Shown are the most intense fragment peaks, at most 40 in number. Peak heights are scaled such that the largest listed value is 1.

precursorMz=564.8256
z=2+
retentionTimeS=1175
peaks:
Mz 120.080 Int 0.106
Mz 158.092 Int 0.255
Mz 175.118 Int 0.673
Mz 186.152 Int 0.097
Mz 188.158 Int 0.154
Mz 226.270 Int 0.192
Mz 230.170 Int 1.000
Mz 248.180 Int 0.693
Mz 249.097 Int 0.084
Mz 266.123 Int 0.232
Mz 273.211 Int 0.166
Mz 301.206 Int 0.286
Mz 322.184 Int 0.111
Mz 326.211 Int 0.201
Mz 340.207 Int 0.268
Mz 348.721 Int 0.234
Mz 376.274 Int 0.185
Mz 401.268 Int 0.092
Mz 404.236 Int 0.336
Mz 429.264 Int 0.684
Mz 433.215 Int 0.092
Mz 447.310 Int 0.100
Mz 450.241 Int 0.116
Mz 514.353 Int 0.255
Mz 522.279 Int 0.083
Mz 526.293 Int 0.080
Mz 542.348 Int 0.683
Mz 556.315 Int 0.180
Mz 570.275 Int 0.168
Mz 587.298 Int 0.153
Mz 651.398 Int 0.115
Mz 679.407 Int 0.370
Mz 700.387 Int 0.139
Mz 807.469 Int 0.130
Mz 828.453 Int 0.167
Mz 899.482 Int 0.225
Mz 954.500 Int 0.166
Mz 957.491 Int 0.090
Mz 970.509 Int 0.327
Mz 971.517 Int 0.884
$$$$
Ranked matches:
1. (tmt)-AQIHQFR	0.99
Modifications: a TMT 6/10/11-plex tag on the N-terminus | Elemental formula: C48[13C]4H82N15[15N]O12 | Precursor mass error: -3.2 ppm | Cleavages seen: 6 of 6 | Stretches of unproven order: none
Fragment matches: [(120.080, "F immonium"), (158.092, "y1-NH3"), (175.118, "y1"), (230.170, "intact tag"), (266.123, "internal-HQ"), (273.211, "a1"), (301.206, "b1"), (322.184, "y2"), (340.207, "b4²⁺"), (401.268, "a2"), (404.236, "b5²⁺"), (429.264, "b2"), (433.215, "y3-NH3"), (450.241, "y3"), (514.353, "a3"), (542.348, "b3"), (556.315, "precursor-NH3²⁺"), (570.275, "y4-NH3"), (587.298, "y4"), (679.407, "b4"), (700.387, "y5"), (807.469, "b5")]

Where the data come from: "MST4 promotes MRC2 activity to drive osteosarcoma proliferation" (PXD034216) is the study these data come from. Source organism: Homo sapiens. Sample details: strain: SaOS-2; material: osteosarcoma cells; tmt mix: MST4 overexpression and empty vector control, three replicates each. Proteolytic enzyme: trypsin. Instrument: Orbitrap Fusion, HCD.